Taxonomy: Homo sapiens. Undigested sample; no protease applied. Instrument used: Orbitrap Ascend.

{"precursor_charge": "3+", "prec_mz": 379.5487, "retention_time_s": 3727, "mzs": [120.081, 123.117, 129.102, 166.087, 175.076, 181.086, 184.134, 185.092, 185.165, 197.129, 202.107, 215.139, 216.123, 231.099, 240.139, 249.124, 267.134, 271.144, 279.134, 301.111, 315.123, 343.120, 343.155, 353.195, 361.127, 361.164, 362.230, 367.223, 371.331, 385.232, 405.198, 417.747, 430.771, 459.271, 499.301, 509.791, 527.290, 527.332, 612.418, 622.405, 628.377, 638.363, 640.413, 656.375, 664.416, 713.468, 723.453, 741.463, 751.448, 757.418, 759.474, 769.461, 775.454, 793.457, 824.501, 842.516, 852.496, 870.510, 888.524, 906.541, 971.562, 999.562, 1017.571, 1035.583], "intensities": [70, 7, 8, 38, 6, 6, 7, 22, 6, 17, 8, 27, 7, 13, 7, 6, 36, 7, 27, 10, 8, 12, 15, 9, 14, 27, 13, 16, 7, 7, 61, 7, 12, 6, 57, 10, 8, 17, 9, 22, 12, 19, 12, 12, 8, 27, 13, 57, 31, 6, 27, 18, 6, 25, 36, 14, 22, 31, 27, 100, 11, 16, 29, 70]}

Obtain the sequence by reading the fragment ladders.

The 3+ precursor at m/z 379.5487 corresponds to a neutral mass of 1135.624 Da.

y ions: C-terminus first, starting mass water plus a proton (19.018):
y1 166.087: +147.069 = F
y2 267.134: +101.047 = T
y(n) 664.416: +397.282 = unidentified residues
y(n) 793.457: +129.041 = E
y(n) 906.541: +113.084 = L/I
y(n) 1035.583: +129.042 = E
What remains between the final y ion and the whole peptide (MH+)? 101.05 = T

Stepping through the b ions from the N-terminus, beginning from a proton (1.007):
b2 231.099: +230.092 = maybe E + T, or M + V; order not shown
b(n) 757.418: +526.319 = unidentified residues
b(n) 870.510: +113.092 = L/I
b(n) 971.562: +101.052 = T
(MH+ - H2O) less the final b ion: 147.06 = F

b 757.418 plus y 664.416 differs from the neutral mass plus two protons by 284.20 = maybe K + R; order not shown

The steps fix TELE<gap 284.20>LTF, where a mass stands for residues that they leave open. I and L are not distinguished.

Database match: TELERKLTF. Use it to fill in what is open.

- RK: calculated 284.196, observed 284.20
Whole peptide: calculated 1135.624 Da, measured 1135.624.

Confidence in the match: 0.99
Labelled peaks:
120.08	immonium F
166.09	y1
231.10	b2
249.12	y2-H2O
267.13	y2
527.33	internal LERK
664.42	y5
757.42	b6
775.45	y6-H2O
793.46	y6
842.52	a7
852.50	b7-H2O
870.51	b7
888.52	y7-H2O
906.54	y7
971.56	b8
1017.57	y8-H2O
1035.58	y8